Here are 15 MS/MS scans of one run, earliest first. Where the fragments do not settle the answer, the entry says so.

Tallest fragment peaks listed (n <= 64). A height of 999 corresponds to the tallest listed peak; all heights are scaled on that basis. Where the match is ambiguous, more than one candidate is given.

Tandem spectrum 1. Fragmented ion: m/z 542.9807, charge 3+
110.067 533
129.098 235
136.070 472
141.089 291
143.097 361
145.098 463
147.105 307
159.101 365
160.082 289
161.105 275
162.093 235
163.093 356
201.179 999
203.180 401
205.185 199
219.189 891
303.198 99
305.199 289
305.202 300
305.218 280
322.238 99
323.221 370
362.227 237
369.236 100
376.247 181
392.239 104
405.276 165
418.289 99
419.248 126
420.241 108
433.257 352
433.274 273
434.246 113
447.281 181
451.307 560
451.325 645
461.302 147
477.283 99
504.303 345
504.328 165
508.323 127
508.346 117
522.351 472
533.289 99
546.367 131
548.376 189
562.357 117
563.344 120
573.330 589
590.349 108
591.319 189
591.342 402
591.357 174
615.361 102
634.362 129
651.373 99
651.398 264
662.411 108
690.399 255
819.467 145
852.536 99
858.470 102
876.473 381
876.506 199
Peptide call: (+304.21)-GAASVEGVEAK(+304.21) at M+1
How sure: 99%
Monoisotopic mass: 1624.9246 Da; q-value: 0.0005; Organism: Arachis hypogaea; Residues whose order the peaks leave open: none
Peak labels:
ion	m/z
b1	362.23
a2	405.28
b2	433.27
y1	451.33
b3	504.30
y2	522.35
a4	563.34
b4-H2O	573.33
b4	591.34
y3-NH3	634.36
y3	651.40
a5	662.41
b5	690.40
b6	819.47
b7-H2O	858.47
b7	876.47

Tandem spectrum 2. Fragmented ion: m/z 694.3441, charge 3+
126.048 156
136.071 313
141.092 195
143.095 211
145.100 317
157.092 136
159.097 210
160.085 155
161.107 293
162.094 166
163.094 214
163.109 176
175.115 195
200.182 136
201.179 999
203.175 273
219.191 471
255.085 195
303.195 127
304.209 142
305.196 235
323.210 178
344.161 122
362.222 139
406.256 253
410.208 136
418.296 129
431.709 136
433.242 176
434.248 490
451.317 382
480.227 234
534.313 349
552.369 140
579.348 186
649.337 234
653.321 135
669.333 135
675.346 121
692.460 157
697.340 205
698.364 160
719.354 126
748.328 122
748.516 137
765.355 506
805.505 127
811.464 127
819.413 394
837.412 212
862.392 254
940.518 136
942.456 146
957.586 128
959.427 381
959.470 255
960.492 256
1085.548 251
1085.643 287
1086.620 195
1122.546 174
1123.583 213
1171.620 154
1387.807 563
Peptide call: (+304.21)-TAGDTSVADPPPSFSGDR
How sure: 85%
Monoisotopic mass: 2080.0016 Da; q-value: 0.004; Residues whose order the peaks leave open: A2-G3, T5-S6, V7-D9, P12-D17
Peak labels:
ion	m/z
y1	175.12
b1	406.26
y8 2+	431.71
y9 2+	480.23
b3	534.31
b4	649.34
y7-NH3	748.33
y7	765.36
b6-H2O	819.41
b6	837.41
y8	862.39
b9	1122.55

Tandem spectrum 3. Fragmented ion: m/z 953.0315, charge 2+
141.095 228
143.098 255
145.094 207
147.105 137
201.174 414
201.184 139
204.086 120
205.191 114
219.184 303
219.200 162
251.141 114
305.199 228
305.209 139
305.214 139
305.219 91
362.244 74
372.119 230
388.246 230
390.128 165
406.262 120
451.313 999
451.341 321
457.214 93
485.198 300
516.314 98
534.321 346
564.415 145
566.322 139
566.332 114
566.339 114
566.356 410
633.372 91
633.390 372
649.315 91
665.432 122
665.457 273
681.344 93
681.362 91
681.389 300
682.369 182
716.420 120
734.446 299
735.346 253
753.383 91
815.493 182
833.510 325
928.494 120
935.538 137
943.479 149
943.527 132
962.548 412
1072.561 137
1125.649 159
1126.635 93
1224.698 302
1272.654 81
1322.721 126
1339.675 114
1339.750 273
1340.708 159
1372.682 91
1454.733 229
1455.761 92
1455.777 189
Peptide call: (+304.21)-TQVTVEYVN(+0.98)DK(+304.21)
How sure: 98%
Monoisotopic mass: 1904.0352 Da; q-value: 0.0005; Organism: Arachis hypogaea; Residues whose order the peaks leave open: Y7-V8
Peak labels:
ion	m/z
tag ion	305.21
b1	406.26
y1	451.31
b2-H2O	516.31
b2	534.32
y2	566.34
b3	633.39
y3	681.36
b4-H2O	716.42
b4	734.45
b5-H2O	815.49
b5	833.51
b6	962.55
y6	1072.56
b8	1224.70
y8	1272.65
b10	1454.73

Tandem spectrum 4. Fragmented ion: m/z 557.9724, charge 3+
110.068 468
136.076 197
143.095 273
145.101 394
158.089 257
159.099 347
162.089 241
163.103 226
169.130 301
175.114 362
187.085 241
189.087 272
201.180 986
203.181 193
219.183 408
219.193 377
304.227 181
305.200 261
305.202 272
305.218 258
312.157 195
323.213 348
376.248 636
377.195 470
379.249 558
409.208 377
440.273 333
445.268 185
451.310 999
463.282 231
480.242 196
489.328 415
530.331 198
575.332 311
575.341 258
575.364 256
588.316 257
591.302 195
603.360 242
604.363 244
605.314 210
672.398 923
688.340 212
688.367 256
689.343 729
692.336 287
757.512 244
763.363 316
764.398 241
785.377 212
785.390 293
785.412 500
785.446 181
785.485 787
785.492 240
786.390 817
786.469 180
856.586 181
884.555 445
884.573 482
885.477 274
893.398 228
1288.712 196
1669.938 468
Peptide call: (+304.21)-ALNASFASANSASR at M+1
How sure: 30%
Other possibilities: (+304.21)-ALN(+0.98)ASFASANSASR [30%]
The extra dalton could be deamidation or an isotope peak.
Peak labels for the leading candidate:
ion	m/z
b1	376.25
b2	489.33
y7	692.34
y8	763.36
y9-NH3	893.40

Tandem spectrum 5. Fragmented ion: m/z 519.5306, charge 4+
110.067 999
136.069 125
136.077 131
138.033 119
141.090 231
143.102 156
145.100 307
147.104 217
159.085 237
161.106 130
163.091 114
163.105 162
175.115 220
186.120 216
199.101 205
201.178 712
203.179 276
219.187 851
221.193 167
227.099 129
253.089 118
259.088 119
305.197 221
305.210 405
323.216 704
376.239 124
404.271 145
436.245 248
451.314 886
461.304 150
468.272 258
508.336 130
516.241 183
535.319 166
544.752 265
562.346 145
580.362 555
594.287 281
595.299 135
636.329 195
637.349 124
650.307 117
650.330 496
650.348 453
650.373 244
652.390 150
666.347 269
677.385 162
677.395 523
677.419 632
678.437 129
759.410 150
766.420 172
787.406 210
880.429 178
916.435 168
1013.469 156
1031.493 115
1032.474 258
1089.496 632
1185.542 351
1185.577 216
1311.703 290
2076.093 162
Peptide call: (+304.21)-MVDHEDGPLVPEK(+304.21) at M+1
How sure: 99%
Monoisotopic mass: 2073.1026 Da; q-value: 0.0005; Residues whose order the peaks leave open: L9-V10
Peak labels:
ion	m/z
tag ion	305.21
b1	436.25
y1	451.31
b6 2+	516.24
b2	535.32
b7 2+	544.75
y2-H2O	562.35
y2	580.36
b3	650.35
y3	677.42
a4	759.41
b4	787.41
b5	916.44
b6-H2O	1013.47
b6	1031.49
b8	1185.54

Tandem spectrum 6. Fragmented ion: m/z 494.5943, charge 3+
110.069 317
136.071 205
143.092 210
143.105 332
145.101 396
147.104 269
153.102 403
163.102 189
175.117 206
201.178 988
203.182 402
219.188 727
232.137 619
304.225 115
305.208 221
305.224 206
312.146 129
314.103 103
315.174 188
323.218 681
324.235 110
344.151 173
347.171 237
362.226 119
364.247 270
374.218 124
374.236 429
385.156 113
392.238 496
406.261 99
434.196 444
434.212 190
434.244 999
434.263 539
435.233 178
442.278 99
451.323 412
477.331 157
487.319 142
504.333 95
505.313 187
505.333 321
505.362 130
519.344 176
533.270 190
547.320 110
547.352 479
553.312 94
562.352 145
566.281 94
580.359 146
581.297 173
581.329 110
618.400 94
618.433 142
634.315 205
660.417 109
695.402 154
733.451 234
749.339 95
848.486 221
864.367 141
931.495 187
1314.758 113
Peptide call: (+304.21)-SLLDDTVSN(+0.98)GR
How sure: 99%
Monoisotopic mass: 1480.7676 Da; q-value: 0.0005; Residues whose order the peaks leave open: none
Peak labels:
ion	m/z
y1	175.12
y2	232.14
y3	347.17
a1	364.25
b1	392.24
y4	434.20
a2	477.33
b2-H2O	487.32
b2	505.33
y5	533.27
y6	634.32
b4	733.45
y7	749.34
y8	864.37
b6-H2O	931.50

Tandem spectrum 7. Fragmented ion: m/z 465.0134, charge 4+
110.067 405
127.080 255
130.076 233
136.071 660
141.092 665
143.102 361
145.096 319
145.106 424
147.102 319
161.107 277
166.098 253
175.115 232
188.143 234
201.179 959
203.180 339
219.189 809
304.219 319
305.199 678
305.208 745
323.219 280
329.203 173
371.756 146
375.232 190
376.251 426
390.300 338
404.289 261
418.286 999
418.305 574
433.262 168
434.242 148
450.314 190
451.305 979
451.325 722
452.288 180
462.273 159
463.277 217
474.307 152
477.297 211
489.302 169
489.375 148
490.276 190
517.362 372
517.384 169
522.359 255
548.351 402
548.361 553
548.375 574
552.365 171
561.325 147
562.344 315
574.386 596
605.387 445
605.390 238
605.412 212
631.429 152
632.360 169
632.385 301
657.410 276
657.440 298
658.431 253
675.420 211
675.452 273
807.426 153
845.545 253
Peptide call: (+304.21)-AGGAYTLNTASAVTVR at M+1
How sure: 65%
Other possibilities: (+304.21)-AGGAYTLN(+0.98)TASAVTVR [5%]
The extra dalton could be deamidation or an isotope peak.
Peak labels for the leading candidate:
ion	m/z
y1	175.12
tag ion	305.21
y3	375.23
b1	376.25
b2	433.26
y4	474.31
b4	561.33
y6	632.36
b6-H2O	807.43

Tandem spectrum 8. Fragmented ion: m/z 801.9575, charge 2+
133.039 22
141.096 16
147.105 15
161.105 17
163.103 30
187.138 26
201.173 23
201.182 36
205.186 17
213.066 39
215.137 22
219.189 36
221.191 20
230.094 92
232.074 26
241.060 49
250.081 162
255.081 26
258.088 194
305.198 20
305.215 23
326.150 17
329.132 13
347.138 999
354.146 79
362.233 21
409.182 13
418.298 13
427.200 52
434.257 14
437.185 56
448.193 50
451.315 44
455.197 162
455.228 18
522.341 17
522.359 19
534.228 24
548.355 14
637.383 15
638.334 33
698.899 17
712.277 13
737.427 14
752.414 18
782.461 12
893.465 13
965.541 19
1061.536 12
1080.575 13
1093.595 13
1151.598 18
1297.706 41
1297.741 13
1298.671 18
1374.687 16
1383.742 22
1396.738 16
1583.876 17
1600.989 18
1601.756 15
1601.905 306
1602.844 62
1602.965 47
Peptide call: (+304.21)-GFEVIDDAK(+304.21) at M+1
How sure: 90%
Monoisotopic mass: 1600.8922 Da; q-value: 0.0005; Residues whose order the peaks leave open: none
Peak labels:
ion	m/z
tag ion	305.22
b1	362.23
y1	451.32
y2	522.36
y3	637.38
b3	638.33
b4	737.43
y4	752.41
b6	965.54
y7	1093.60
b8	1151.60
precursor	1601.91

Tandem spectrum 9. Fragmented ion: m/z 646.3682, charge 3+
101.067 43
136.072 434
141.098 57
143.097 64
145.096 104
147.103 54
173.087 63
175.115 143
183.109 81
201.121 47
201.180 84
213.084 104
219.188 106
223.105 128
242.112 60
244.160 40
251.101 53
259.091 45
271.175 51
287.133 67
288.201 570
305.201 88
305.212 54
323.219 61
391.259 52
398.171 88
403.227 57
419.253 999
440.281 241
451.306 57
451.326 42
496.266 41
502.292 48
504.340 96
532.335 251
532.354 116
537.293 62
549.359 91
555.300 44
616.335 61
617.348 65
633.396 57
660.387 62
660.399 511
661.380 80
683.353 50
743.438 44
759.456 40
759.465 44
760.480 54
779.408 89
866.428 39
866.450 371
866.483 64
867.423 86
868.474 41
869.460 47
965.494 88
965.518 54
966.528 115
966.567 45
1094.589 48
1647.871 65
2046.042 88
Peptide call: (+304.21)-SIGAYIGPAGGSVVEVR at M+1
How sure: 45%
Peak labels:
ion	m/z
imm(Y)	136.07
y1	175.12
tag ion	305.21
y3	403.23
y4	502.29
b4	633.40
b7	966.57

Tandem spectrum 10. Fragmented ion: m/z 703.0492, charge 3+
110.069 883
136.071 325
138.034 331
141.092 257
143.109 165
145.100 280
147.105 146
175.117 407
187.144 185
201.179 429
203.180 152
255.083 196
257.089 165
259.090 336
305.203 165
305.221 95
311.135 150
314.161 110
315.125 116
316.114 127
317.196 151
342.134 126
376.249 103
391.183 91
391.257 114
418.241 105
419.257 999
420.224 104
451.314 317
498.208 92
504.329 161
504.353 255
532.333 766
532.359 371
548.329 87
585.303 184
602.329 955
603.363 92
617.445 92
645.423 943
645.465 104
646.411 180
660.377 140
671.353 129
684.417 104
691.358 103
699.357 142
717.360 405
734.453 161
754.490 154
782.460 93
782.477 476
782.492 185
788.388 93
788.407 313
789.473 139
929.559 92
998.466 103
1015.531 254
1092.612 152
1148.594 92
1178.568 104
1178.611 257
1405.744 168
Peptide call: (+304.21)-NIIHFYNLAN(+0.98)QAVER
How sure: 99%
Monoisotopic mass: 2106.1165 Da; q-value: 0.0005; Organism: Arachis hypogaea; Residues whose order the peaks leave open: N7-L8, Q11-E14
Peak labels:
ion	m/z
imm(H)	110.07
y1	175.12
a1	391.26
b1	419.26
a2	504.35
b2	532.33
y5-NH3	585.30
y5	602.33
b3	645.42
b8 2+	660.38
y6	717.36
a4	754.49
b4	782.48
y7	788.39
y13 2+	788.41
b5	929.56
y9	1015.53
b6	1092.61
y10	1178.57

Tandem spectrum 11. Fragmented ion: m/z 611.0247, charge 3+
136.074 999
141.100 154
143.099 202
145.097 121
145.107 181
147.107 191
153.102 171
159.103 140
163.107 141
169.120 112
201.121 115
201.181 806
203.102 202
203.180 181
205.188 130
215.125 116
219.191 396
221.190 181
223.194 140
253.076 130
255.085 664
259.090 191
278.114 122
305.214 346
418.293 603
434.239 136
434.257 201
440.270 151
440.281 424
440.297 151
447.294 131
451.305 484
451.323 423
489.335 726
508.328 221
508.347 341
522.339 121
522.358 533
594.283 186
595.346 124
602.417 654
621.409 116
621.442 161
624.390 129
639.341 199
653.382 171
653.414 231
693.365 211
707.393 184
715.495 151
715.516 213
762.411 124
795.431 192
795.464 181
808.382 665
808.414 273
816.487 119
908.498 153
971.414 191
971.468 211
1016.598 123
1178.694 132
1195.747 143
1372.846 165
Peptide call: (+304.21)-IAILNAN(+0.98)YMAK(+304.21)
How sure: 55%
Other possibilities: (+304.21)-IAILN(+0.98)ANYMAK(+304.21) [40%]
Too few site-determining ions to place the modification firmly.
Peak labels for the leading candidate:
ion	m/z
imm(Y)	136.07
tag ion	305.21
b1	418.29
y1	451.32
b2	489.34
y2	522.36
b3	602.42
y10 2+	707.39
b4	715.50
b8	1178.69

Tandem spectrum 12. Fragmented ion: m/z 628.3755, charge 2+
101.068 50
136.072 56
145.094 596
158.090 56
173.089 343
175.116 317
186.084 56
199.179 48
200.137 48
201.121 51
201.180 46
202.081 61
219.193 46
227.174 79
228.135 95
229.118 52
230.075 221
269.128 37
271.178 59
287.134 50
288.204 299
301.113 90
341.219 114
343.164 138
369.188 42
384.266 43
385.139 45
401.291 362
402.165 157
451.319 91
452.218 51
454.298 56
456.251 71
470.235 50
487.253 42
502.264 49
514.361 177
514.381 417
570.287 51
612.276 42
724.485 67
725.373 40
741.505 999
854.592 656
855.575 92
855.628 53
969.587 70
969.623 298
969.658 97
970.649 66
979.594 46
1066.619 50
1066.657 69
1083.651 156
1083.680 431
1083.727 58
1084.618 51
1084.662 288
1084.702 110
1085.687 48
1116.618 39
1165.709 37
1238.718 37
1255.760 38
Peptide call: TANDLNLLILR
How sure: 99%
Monoisotopic mass: 1254.7296 Da; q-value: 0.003; Residues whose order the peaks leave open: T1-A2, N6-L7
Peak labels:
ion	m/z
y1-NH3	158.09
b2	173.09
y1	175.12
internal LN	228.14
internal DL	229.12
b3-H2O	269.13
y2-NH3	271.18
b3	287.13
y2	288.20
internal LNL	341.22
internal NDL	343.16
y3-NH3	384.27
b4-NH3	385.14
y3	401.29
b4	402.17
internal DLNL	456.25
y4	514.38
b6-NH3	612.28
y6-NH3	724.49
y6	741.51
y7	854.59
y8	969.62
y9-NH3	1066.62
y9	1083.65

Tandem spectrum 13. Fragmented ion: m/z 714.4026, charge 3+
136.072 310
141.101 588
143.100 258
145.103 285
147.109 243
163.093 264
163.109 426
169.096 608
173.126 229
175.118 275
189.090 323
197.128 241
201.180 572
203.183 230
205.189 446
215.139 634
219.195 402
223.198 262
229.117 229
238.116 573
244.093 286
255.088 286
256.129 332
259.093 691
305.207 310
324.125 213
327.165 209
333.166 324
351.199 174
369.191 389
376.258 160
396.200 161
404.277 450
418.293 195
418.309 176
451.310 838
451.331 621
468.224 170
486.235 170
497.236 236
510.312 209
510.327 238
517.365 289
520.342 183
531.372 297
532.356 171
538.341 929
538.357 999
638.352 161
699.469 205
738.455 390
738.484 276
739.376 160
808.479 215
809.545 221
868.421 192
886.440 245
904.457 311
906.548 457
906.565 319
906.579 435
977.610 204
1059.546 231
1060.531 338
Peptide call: EIAGDGLTFFIAPASISK(+304.21)
How sure: 75%
Peak labels:
ion	m/z
a2	215.14
internal AGD	244.09
internal PAS	256.13
internal APAS	327.17
y1	451.31
y2-H2O	520.34
y2	538.36
y4	738.46
b8-H2O	739.38
b9-H2O	886.44
b9	904.46
y6	906.55
y7	977.61

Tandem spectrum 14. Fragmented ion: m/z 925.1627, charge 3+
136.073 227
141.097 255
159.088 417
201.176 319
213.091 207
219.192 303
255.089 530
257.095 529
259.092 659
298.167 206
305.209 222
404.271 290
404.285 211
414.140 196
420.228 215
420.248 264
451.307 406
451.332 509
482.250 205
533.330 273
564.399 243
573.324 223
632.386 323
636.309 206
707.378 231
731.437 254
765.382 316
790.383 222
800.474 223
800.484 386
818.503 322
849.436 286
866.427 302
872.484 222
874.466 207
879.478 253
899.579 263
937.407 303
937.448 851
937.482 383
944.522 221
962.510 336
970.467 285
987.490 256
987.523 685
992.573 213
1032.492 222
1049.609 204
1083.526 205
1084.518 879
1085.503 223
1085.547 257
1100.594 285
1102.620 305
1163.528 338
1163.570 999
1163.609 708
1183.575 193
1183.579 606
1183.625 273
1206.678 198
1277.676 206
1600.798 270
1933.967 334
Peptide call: (+304.21)-DTDATEFVIVTIPTVMAVSESSR at M+1
How sure: 55%
Peak labels:
ion	m/z
b1	420.25
b3	636.31
b5-H2O	790.38
b6	937.45
b7	1084.52
y11	1163.57
b8	1183.58

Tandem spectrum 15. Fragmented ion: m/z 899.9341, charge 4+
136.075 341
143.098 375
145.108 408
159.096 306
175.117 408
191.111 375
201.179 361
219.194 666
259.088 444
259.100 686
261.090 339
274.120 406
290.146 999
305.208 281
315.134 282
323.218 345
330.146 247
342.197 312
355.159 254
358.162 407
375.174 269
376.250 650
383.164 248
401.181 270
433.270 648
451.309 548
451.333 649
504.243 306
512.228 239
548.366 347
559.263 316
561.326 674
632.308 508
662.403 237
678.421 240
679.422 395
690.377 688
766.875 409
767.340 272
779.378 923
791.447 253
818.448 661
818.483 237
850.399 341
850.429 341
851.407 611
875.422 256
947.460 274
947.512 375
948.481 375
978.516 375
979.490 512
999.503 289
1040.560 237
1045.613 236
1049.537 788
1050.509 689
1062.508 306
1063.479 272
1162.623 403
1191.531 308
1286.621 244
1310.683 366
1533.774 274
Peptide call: (+304.21)-AGQEQEN(+0.98)EGGNIFSGFTSEFLAQAFQVDDR
How sure: 75%
Other possibilities: (+304.21)-AGQEQENEGGNIFSGFTSEFLAQAFQVDDR at M+1 [10%]
The extra dalton could be deamidation or an isotope peak.
Peak labels for the leading candidate:
ion	m/z
y1	175.12
y2	290.15
b1	376.25
b2	433.27
y4	504.24
b3	561.33
y5	632.31
b4	690.38
y6	779.38
y7	850.40
b6	947.46
b7	1062.51
b8	1191.53

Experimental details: Sample: Arachis hypogaea. Conditions of this sample: run type: fraction series; material: shell; extract: high-pH reversed-phase peptide fraction; itraq channels: mixed treatment conditions. Digestion: trypsin. Measurements were performed with TripleTOF 5600 as the instrument.